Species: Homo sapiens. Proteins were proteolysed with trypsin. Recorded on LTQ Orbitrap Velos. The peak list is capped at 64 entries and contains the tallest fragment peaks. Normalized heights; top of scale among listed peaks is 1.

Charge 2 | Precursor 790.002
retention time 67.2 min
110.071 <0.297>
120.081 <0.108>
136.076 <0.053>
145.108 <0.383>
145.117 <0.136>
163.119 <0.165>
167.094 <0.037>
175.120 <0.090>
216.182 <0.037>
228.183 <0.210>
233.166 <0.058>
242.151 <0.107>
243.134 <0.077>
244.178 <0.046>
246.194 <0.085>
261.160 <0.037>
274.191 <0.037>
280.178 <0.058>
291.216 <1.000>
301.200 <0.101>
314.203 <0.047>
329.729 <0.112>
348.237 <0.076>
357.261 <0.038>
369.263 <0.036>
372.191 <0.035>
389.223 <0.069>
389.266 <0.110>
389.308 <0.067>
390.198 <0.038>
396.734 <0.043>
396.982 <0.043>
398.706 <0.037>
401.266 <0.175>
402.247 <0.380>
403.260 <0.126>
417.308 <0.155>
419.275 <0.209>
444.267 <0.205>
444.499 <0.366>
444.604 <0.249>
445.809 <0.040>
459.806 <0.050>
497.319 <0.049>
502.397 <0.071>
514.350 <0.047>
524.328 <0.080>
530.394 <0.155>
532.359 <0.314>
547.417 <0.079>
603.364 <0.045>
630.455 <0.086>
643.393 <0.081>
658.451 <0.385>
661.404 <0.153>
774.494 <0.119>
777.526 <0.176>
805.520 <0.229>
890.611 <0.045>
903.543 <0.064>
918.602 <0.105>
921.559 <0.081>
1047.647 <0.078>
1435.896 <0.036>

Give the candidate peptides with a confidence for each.
[iTRAQ4plex]-K[iTRAQ4plex]LQFLELQK[iTRAQ4plex] - firm, 99%

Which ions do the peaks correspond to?
- 120.081: immonium F
- 145.108: intact tag
- 233.166: internal-FL-28
- 242.151: internal-LQ
- 243.134: internal-LE
- 261.160: internal-FL
- 274.191: y1-17
- 291.216: y1
- 372.191: internal-FLE-18
- 389.223: internal-LQF
- 389.308: a1
- 390.198: internal-FLE
- 401.266: y2-18
- 402.247: y2-17
- 403.260: b4^2
- 417.308: b1
- 419.275: y2
- 459.806: b5^2
- 502.397: a2
- 514.350: y3-18
- 524.328: b6^2
- 530.394: b2
- 532.359: y3
- 630.455: a3
- 643.393: y4-18
- 658.451: b3
- 661.404: y4
- 774.494: y5
- 777.526: a4
- 805.520: b4
- 890.611: a5
- 903.543: y6-18
- 918.602: b5
- 921.559: y6
- 1047.647: b6

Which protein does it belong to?
RAD50-interacting protein 1 (RINT1, Q6NUQ1), residues 502 to 510.

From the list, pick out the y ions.
y1, y2, y3, y4, y5 and y6.

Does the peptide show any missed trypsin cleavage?
Missed sites: 1, after K1.